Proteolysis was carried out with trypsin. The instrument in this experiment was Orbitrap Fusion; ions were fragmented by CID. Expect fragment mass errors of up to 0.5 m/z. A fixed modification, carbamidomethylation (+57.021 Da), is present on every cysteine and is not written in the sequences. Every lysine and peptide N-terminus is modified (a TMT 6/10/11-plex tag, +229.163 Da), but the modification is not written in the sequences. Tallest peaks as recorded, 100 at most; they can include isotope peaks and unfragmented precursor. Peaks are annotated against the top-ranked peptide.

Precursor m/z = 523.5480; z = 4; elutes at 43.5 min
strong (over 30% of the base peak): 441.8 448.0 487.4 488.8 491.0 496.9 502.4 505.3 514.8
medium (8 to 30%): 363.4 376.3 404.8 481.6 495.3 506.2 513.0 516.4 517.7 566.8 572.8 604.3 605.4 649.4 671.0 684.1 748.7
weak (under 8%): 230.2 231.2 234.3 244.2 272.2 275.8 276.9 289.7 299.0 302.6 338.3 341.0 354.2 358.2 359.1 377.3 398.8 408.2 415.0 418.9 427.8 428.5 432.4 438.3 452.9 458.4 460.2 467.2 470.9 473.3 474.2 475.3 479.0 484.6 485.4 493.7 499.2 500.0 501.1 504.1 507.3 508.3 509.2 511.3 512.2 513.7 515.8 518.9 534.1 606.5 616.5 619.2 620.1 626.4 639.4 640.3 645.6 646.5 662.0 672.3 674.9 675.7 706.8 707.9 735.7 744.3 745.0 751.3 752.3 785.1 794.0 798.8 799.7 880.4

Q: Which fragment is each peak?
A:
363.4,b4++
376.3,y1
377.3,y1 isotope
404.8,b6+++
448.0,b7+++
495.3,b2
496.9,b8+++
505.3,y2
506.2,y2 isotope
572.8,b10+++ or y10-H2O+++
604.3,y3
605.4,y3 isotope
671.0,b7++
684.1,y7++
748.7,y8++
751.3,y4

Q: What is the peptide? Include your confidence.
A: QHTEEKEFVEK 99%